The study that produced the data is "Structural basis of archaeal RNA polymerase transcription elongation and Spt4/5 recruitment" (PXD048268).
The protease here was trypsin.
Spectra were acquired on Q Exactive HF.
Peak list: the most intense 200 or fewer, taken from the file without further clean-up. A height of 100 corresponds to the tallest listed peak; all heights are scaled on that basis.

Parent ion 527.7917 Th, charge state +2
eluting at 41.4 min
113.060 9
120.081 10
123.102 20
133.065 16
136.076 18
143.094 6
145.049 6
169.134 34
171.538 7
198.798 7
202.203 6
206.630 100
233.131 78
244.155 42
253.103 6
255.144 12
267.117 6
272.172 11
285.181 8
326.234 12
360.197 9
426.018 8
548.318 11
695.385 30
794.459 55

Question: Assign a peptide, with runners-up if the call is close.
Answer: M(+15.99)IVFYLPR, 99%

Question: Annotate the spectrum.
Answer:
120.081: imm(F)
136.076: imm(Y)
233.131: a2
255.144: y2-NH3
272.172: y2
360.197: b3
548.318: y4
695.385: y5
794.459: y6

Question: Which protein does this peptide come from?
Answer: Uncharacterized protein (PF1987, Q8TZK4), residues 70 to 77.

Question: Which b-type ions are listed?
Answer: b3.